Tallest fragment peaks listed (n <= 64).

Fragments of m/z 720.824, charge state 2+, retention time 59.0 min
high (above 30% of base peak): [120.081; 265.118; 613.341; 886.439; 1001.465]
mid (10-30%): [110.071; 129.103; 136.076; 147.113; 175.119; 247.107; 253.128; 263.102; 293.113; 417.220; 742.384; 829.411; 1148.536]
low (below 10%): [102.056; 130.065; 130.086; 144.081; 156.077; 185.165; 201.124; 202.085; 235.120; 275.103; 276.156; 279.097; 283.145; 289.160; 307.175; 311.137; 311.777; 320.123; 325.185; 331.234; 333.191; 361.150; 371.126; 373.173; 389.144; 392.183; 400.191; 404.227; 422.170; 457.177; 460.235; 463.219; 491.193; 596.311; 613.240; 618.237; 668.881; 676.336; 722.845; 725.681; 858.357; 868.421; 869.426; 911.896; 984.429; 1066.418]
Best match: EYFDGSEPVQNR - 0.99
Share of listed intensity explained: 75%; Bonds covered: 9 of 11; Protein: Pre-mRNA-splicing factor SYF1 (XAB2, Q9HCS7); Residues: 468-479; Observed mass: 1439.633 Da
Assignments: 102.056 is a1, 120.081 is imm F, 136.076 is imm Y, 175.119 is y1, 263.102 is int. FD, 265.118 is a2, 275.103 is b2-H2O, 283.145 is int. YF-CO, 289.160 is y2, 293.113 is b2, 311.137 is int. YF, 320.123 is int. FDG, 325.185 is int. PVQ, 400.191 is y3-NH3, 417.220 is y3, 422.170 is b3-H2O, 596.311 is y5-NH3, 613.341 is y5, 742.384 is y6, 829.411 is y7, 868.421 is y8-H2O, 886.439 is y8, 984.429 is y9-NH3, 1001.465 is y9, 1148.536 is y10

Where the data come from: Source organism: Homo sapiens. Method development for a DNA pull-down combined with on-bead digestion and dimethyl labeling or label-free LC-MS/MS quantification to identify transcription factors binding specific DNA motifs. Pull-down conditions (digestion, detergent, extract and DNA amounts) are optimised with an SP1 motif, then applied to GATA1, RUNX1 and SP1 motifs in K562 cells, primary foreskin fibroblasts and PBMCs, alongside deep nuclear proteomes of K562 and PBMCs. Peptides were fragmented with HCD.